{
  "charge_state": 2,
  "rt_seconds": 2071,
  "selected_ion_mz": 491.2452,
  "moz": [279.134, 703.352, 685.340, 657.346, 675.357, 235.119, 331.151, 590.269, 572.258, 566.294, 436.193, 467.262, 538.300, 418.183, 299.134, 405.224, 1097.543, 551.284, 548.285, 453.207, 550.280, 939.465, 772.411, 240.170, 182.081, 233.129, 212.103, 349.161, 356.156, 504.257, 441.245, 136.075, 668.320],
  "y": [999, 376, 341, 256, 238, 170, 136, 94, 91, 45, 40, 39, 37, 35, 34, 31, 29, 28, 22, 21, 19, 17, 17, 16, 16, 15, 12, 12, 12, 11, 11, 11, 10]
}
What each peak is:
  182.081 y(1) +Y
  279.134 y(2) +P
  235.119 b(2) +HP
  349.161 b(3) +N
  436.193 b(4) +S
  590.269 b(6) +PG
  703.352 b(7) +I
  331.151 b(3)-H2O
  418.183 b(4)-H2O
  572.258 b(6)-H2O
  685.340 b(7)-H2O
  675.357 a(7)
  212.103 int(PN)
  299.134 int(PNS)
  356.156 int(NSPG)
  453.207 int(PNSPG)
  566.294 int(PNSPGI)
  136.075 Y immonium
What it could be:
  HPNSPGIPY, 0.99
Modified residues: none
Molecular formula: C45H64N12O13
Precursor mass error: +4.3 ppm
Intensity explained: 83%
Cleavages seen: 6 of 8
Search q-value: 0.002
Protein: Histone deacetylase 7 (HDAC7, Q8WUI4)
Taxon: Homo sapiens
Residues the ladder does not order: H1-P2, P5-G6

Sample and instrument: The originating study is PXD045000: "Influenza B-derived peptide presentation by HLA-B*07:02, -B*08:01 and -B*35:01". Sample organism: Homo sapiens. Sample conditions: strain: C1R.B*35:01; material: B-lymphoblastoid cells; genotype: transfected with HLA-B*35:01; treatment: uninfected; extract: HLA class I peptides immunopurified with W6/32 antibody; fraction: pool 3. Protease: none. The experiment used Q Exactive as its mass spectrometer.